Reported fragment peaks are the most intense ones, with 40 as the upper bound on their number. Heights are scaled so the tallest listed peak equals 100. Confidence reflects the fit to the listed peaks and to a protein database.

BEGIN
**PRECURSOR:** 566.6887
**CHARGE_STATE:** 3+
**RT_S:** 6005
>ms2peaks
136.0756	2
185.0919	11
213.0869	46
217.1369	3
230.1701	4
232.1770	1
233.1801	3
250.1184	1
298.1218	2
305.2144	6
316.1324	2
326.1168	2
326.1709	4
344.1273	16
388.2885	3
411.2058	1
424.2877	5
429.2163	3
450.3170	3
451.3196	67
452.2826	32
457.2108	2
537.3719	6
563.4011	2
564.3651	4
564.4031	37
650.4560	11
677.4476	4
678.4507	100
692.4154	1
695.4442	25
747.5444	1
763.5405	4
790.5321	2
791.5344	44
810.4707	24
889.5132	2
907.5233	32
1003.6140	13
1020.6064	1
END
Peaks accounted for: y1 +K(tmtpro) at 451.3196; y2 +L at 564.4031; y3 +M at 695.4442; y4 +D at 810.4707; y5 +P at 907.5233; y6 +L at 1020.6064; b1 +(tmtpro)-F at 452.2826; b3 +LI at 678.4507; b4 +L at 791.5344; b6 +PD at 1003.6140; y5-H2O at 889.5132; a1 at 424.2877; a2 at 537.3719; a3 at 650.4560; a4 at 763.5405; internal PD-CO at 185.0919; internal PD at 213.0869; internal LPD at 326.1709; internal PDM at 344.1273; internal LPDM at 457.2108; cleaved tag at 305.2144
Call: (tmtpro)-FLILPDMLK(tmtpro)
Reliability: near certain
Mods: a TMTpro tag on the N-terminus and a TMTpro tag on K9; Precursor error: -0.2 ppm; Explained intensity: 92%; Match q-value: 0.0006; From protein: Small nuclear ribonucleoprotein Sm D3 (Snrpd3, A0ABK0L1P4); Protein positions: 137-145; Precursor neutral mass: 1697.044 Da

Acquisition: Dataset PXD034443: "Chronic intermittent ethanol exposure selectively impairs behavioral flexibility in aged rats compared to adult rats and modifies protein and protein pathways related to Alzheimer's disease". Sample: Rattus norvegicus. Recorded for this sample: material: hippocampus; time: aged (70 weeks old at start); tmt mix: ethanol gavage and water gavage rats; fraction: 1. Enzyme: trypsin. The experiment used Q Exactive HF as its mass spectrometer.